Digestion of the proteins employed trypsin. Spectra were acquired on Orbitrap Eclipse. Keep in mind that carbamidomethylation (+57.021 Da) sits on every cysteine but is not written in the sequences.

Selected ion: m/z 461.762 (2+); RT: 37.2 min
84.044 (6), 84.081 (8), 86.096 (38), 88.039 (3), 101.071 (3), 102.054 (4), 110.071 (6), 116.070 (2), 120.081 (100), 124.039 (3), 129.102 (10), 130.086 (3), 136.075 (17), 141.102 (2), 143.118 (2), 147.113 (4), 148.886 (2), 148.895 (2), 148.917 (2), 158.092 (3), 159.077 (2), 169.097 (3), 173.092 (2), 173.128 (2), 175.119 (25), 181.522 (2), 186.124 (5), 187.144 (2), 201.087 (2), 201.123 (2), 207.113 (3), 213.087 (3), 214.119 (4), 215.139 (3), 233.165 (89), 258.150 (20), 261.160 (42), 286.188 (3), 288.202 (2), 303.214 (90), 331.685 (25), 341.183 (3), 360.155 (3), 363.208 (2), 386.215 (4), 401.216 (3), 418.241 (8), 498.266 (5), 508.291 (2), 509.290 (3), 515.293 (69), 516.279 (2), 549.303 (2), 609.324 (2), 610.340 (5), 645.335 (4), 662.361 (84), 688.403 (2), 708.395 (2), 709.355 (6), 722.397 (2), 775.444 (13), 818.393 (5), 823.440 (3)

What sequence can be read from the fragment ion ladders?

Precursor at m/z 461.762 and 2+, hence neutral mass 921.509 Da.

y ladder as read from the C-terminus, with water plus a proton (19.018) as the base:
y1 175.119: +156.101 = R
y2 303.214: +128.095 = K
y3 418.241: +115.027 = D
y4 515.293: +97.052 = P
y5 662.361: +147.068 = F
y6 775.444: +113.083 = L/I
Interval from the last y ion to the full peptide (MH+): 147.07 = F

With a calculated mass of 921.507 Da, FLFPDKR is the matched peptide. Caveat: nothing in these steps tells L from I.

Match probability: 0.99
Assigned peaks: immonium F (120.081), y2 (303.214), a2 (233.165), y5 (662.361), y4 (515.293), b2 (261.160), immonium L/I (86.096), y1 (175.119), y5^2 (331.685), y4^2 (258.150), y6 (775.444), y3 (418.241), immonium K-17 (84.081), y4-17 (498.266), y5-17 (645.335), int(FPD) (360.155), y2-17 (286.188), int(PDK) (341.183), immonium D (88.039), y1-17 (158.092), y3-17 (401.216), int(PD) (213.087)